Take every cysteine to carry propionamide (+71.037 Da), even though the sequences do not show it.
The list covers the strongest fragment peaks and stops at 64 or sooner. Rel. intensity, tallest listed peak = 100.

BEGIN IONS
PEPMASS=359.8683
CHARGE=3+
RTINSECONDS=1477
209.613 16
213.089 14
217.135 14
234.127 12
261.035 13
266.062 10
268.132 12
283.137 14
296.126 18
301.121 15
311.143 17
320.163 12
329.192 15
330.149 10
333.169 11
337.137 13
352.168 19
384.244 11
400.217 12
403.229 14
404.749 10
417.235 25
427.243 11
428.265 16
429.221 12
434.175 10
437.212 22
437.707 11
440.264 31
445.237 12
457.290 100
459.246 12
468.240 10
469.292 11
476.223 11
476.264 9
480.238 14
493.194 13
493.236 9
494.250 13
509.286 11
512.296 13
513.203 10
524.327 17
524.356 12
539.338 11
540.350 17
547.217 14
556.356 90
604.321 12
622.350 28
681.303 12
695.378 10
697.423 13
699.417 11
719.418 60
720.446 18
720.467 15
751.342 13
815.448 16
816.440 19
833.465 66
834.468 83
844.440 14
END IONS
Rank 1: FPNYVGRPK (0.99)
PTMs: none | Chemical formula: C51H76N14O12 | Mass error: +5.9 ppm | Explained intensity: 35% | Bonds covered: 4 of 8 | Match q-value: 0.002 | Termini: one end was not made by the enzyme | Residues the ladder does not order: F1-P2, G6-K9
Marked peaks: y4 457.290, y5 556.356, y6 719.418, y7 833.465, y7++ 417.235, y4-NH3 440.264, y5-NH3 539.338, y7-NH3 816.440, a2 217.135, int(YVGR) 476.264

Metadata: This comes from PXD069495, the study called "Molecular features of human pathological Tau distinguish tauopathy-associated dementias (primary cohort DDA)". The sample was obtained from Homo sapiens. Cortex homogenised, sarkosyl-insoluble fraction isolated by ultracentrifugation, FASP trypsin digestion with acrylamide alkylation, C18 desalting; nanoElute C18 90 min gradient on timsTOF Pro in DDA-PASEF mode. The peptides result from digestion with trypsin. Acquisition instrument: timsTOF Pro.